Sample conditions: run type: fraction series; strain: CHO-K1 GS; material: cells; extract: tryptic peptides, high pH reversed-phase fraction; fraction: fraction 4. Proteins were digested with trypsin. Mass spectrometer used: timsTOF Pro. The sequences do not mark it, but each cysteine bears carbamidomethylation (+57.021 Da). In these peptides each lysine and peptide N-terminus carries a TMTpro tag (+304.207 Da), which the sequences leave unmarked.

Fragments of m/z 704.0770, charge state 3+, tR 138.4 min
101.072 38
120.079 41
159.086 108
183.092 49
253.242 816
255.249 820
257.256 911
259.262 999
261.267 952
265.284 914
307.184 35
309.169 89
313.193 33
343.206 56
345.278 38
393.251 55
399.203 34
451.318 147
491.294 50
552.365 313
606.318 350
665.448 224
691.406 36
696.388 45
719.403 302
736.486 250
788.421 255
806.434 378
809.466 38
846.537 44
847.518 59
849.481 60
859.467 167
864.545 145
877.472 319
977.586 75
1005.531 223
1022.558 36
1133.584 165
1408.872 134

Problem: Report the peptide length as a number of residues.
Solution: It has 13 residues.

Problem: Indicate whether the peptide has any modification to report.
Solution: No modifications to list.

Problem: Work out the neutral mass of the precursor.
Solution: Take the m/z, subtract 1.00728, multiply what remains by 3, and you get 2109.209 Da.

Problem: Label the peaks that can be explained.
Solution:
451.318,y1+
552.365,y2+
665.448,y3+
736.486,y4+
864.545,y5+
491.294,b1+
606.318,b2+
719.403,b3+
806.434,b4+
877.472,b5+
1005.531,b6+
1133.584,b7+
846.537,y5-H2O+
847.518,y5-NH3+
788.421,b4-H2O+
859.467,b5-H2O+
691.406,a3+
849.481,a5+
101.072,Imm-Q

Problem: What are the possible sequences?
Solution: WDLSAQQIQALTK
Match probability: 99%
Competing matches: -

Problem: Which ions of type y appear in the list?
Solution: y1, y2, y3, y4 and y5.

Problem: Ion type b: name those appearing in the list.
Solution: b1, b2, b3, b4, b5, b6 and b7.

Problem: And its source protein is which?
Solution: Thimet oligopeptidase (Thop1, A0A9J7JTR1), residues 26 to 38 (shared; other genes: 1).

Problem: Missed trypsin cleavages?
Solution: No missed sites.